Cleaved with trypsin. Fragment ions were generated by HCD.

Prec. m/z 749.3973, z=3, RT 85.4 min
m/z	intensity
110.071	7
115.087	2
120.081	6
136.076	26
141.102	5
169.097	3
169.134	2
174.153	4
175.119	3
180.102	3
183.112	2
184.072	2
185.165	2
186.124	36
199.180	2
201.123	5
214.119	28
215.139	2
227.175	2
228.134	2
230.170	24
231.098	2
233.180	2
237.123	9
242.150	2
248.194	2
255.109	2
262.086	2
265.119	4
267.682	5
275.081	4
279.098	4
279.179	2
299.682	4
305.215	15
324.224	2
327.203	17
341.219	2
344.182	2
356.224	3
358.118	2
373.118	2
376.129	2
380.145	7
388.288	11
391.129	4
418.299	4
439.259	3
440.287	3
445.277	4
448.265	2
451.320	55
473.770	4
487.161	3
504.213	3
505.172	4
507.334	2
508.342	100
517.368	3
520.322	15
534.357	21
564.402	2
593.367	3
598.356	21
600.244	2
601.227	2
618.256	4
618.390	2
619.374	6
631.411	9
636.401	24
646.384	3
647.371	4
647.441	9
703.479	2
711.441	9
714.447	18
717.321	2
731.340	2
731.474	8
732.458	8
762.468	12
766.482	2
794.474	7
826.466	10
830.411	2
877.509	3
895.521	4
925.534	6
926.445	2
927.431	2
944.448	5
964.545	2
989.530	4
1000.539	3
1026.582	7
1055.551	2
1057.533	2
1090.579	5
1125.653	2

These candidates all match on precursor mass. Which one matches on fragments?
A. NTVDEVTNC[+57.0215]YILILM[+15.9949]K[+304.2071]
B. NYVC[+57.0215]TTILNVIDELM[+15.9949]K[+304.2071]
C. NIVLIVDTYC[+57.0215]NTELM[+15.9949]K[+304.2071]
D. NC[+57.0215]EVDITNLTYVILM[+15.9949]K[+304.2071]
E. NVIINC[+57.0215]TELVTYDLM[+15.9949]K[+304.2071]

Selected: E, NVIINC[+57.0215]TELVTYDLM[+15.9949]K[+304.2071]. Matched b and y ions stand at 5 for A, 5 for B, 8 for C, 6 for D and 13 for E.

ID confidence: 99%
Labelled peaks: {"immonium Y": 136.076, "a2": 186.124, "b2": 214.119, "y2-CH4SO(2+)": 267.682, "y2(2+)": 299.682, "cleaved tag": 305.215, "y3-CH4SO(2+)": 324.224, "b3": 327.203, "internal IIN": 341.219, "internal TEL": 344.182, "y3(2+)": 356.224, "internal NC[+57.0215]T-H2O": 358.118, "internal C[+57.0215]TE-H2O": 373.118, "internal NC[+57.0215]T": 376.129, "internal TYD": 380.145, "internal C[+57.0215]TE": 391.129, "b4": 440.287, "y1": 451.320, "internal C[+57.0215]TEL": 504.213, "internal NC[+57.0215]TE": 505.172, "y2-CH4SO": 534.357, "y2": 598.356, "y3-CH4SO": 647.441, "y3": 711.441, "y4-CH4SO": 762.468, "y4": 826.466, "y5-CH4SO": 925.534, "b8-H2O": 926.445, "b8-NH3": 927.431, "b8": 944.448, "y5": 989.530, "y6-CH4SO": 1026.582, "b9": 1057.533, "y6": 1090.579, "y7-CH4SO": 1125.653}